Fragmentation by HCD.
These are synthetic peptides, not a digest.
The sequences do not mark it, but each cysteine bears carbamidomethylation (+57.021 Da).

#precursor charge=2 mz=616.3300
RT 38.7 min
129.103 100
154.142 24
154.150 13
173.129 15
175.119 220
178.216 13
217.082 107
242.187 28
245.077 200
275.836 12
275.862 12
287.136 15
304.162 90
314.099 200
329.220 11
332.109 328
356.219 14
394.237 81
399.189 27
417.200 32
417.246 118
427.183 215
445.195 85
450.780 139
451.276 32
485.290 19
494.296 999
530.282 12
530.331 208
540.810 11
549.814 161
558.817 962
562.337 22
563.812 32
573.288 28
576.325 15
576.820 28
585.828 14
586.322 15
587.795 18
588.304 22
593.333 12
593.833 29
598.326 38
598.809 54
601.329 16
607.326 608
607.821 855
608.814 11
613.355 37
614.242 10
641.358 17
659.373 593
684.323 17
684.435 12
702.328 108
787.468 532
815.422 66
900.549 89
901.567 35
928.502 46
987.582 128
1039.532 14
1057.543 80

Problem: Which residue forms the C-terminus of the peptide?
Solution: Arginine [R].

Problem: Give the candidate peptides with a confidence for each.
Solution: DESLKELLER
Match confidence: 99%

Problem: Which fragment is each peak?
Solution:
175.119	y1
217.082	a2
242.187	int(LK)
245.077	b2
287.136	y2-NH3
304.162	y2
314.099	b3-H2O
329.220	int(SLK)
332.109	b3
356.219	int(ELL)
394.237	y6++
417.200	a4
417.246	y3
427.183	b4-H2O
445.195	b4
450.780	y7++
485.290	y8-H2O++
494.296	y8++
530.331	y4
549.814	y9-H2O++
558.817	y9++
573.288	b5
607.326	p-H2O++
607.821	p-NH3++
641.358	y5-H2O
659.373	y5
684.323	b6-H2O
702.328	b6
787.468	y6
815.422	b7
900.549	y7
928.502	b8
987.582	y8
1039.532	b9-H2O
1057.543	b9

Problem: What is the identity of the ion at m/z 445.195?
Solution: mz=445.195; ion=b4; description=the first 4 residues (DESL), charge 1+

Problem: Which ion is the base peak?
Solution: m/z 494.296 corresponds to y8++, i.e. the last 8 residues (SLKELLER), charge 2+.

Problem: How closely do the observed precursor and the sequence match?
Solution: Expected m/z 616.3301; deviation -0.1 ppm.

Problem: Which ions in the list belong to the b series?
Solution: b2, b3, b4, b5, b6, b7, b8 and b9.